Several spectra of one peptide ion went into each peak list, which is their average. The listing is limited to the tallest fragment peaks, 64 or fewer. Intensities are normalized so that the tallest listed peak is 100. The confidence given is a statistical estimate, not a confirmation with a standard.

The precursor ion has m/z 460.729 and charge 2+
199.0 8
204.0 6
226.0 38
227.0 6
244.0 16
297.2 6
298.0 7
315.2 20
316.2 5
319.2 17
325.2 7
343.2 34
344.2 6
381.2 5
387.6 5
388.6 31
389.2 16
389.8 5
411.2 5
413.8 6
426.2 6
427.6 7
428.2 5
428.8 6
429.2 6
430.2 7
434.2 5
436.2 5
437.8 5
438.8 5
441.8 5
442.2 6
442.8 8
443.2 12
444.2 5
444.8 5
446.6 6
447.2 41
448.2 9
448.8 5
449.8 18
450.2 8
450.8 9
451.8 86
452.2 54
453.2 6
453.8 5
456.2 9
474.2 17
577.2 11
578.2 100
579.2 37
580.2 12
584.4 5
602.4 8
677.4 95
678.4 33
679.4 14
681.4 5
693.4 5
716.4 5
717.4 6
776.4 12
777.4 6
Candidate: GSVVMQDGK, probability 0.99
Mods: none | Monoisotopic mass: 919.4433 Da | Matched intensity: 61% | Backbone bonds with an ion: 6 of 8
Fragment ions:
244.0	b3
315.2	a4
319.2	y3
325.2	b4-H2O
343.2	b4
388.6	y7++
429.2	y4-H2O
430.2	y4-NH3
447.2	y4
448.2	y4 isotope
451.8	precursor-H2O++
456.2	b5-H2O
474.2	b5
578.2	y5
579.2	y5 isotope
602.4	b6
677.4	y6
678.4	y6 isotope
717.4	b7
776.4	y7
777.4	y7 isotope

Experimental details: The sample is from Danio rerio. Spectra were acquired by CID fragmentation. Low-resolution MS/MS; allow 0.5 m/z on fragment masses.